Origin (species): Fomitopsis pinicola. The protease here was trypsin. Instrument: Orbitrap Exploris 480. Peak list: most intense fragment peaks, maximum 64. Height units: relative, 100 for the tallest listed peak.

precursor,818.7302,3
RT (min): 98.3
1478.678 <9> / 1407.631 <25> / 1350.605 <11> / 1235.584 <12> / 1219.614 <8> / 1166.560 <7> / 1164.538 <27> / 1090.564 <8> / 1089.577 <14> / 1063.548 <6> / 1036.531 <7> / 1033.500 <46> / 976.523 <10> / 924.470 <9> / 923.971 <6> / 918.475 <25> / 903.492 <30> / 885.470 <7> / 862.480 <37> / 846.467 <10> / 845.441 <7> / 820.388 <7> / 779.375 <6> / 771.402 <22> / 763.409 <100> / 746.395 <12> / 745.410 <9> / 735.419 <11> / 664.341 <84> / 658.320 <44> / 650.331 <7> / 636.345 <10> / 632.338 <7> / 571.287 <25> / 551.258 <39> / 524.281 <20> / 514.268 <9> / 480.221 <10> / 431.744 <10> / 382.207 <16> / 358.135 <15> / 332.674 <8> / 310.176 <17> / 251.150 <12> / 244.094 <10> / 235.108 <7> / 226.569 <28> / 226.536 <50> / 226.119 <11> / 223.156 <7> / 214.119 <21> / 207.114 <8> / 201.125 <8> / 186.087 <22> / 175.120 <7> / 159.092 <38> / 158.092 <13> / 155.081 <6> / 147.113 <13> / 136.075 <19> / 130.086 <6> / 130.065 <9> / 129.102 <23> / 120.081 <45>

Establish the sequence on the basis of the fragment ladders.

Precursor m/z 818.7302, charge 3+, neutral mass 2453.169 Da.

y ions read from the C-terminal end; the starting point is water plus a proton (19.018):
y1 147.113: +128.095 = K
y2 310.176: +163.063 = Y
y4 514.268: +204.092 = tentatively F + G, order unknown
y5 571.287: +57.019 = G
y6 658.320: +87.033 = S
y7 771.402: +113.082 = L/I
y8 918.475: +147.073 = F
y9 1033.500: +115.025 = D
y10 1164.538: +131.038 = M
y11 1235.584: +71.046 = A
y12 1350.605: +115.021 = D
y13 1407.631: +57.026 = G
y14 1478.678: +71.047 = A
What is left from the last y ion to MH+: 975.50 = an open gap

Start at 1.007 (a proton) and follow the b series from the N-terminus:
b2 251.150: +250.143 = tentatively H + L/I, order unknown
b4 480.221: +229.071 = tentatively D + N, order unknown
b5 551.258: +71.037 = A
b6 664.341: +113.083 = L/I
b7 763.409: +99.068 = V
b8 862.480: +99.071 = V
b9 976.523: +114.043 = N
b 1219.614: +243.091 = tentatively D + Q, or E + N, or G + W, order unknown

Sequence with mass gaps: [gap 250.143][gap 229.071]ALVVNAGDAMDFLSG[gap 204.092]YK. Each L may be isoleucine.

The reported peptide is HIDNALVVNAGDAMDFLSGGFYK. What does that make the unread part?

250.143: HI, 250.143 by calculation
229.071: DN, 229.070 by calculation
204.092: GF, 204.090 by calculation
Total: 2453.169 Da calculated, 2453.169 Da from the precursor.

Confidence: firm
Peak identities: Imm-F = 120.081, y1-18 = 129.102, y1-17 = 130.086, Imm-Y = 136.075, y1 = 147.113, internal-NA-28 = 158.092, internal-NA = 186.087, internal-LS = 201.125, internal-VN = 214.119, a2 = 223.156, internal-AGD = 244.094, b2 = 251.150, y2 = 310.176, b6^2 = 332.674, internal-NAGD = 358.135, b7^2 = 382.207, b8^2 = 431.744, b4 = 480.221, y4 = 514.268, b10^2 = 524.281, b5 = 551.258, y5 = 571.287, a6 = 636.345, y6 = 658.320, b6 = 664.341, a7 = 735.419, b7 = 763.409, y7 = 771.402, b8 = 862.480, y8 = 918.475, b9 = 976.523, y9 = 1033.500, y10 = 1164.538, b12 = 1219.614, y11 = 1235.584, y12 = 1350.605, y13 = 1407.631, y14 = 1478.678